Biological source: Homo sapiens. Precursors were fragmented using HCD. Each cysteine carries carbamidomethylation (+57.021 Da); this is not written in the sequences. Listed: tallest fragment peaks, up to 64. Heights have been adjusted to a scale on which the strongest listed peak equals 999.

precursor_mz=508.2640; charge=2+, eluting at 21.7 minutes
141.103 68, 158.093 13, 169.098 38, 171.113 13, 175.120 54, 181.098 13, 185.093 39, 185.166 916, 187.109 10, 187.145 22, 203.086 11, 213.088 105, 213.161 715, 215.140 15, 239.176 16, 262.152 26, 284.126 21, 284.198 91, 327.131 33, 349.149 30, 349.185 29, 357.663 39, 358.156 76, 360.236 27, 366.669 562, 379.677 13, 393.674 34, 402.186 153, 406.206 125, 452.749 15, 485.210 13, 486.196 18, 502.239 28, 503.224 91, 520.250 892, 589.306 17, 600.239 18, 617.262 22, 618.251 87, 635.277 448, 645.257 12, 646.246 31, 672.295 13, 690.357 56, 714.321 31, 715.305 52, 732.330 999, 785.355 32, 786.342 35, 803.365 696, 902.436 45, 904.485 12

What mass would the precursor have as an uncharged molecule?
Using (m/z − 1.00728) × 2, the mass is 1014.513 Da.

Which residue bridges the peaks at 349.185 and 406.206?
The gap equals 57.021 and corresponds to glycine (G), which has a residue mass of 57.021.

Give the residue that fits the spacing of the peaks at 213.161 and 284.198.
A difference of 71.037 is observed; it matches alanine (A), residue mass 71.037.

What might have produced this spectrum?
LVAPDNGSSR (0.99)

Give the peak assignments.
ion	m/z
y7	732.330
a2	185.166
y5	520.250
b2	213.161
y8	803.365
y7 2+	366.669
y6	635.277
y8 2+	402.186
y4	406.206
int(PD)	213.088
b3	284.198
y5-NH3	503.224
y6-NH3	618.251
y7-NH3 2+	358.156
int(AP-CO)	141.103
y1	175.120
y7-NH3	715.305
y9	902.436
y7-H2O 2+	357.663
int(PD-CO)	185.093
int(AP)	169.098
y8-NH3	786.342
y8-NH3 2+	393.674
int(PDN)	327.131
y8-H2O	785.355
y7-H2O	714.321
y3	349.185
y5-H2O	502.239
y2	262.152
y6-H2O	617.262
int(APD)	284.126
int(VA)	171.113
y1-NH3	158.093

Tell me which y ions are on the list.
y1, y2, y3, y4, y5, y6, y7, y8 and y9.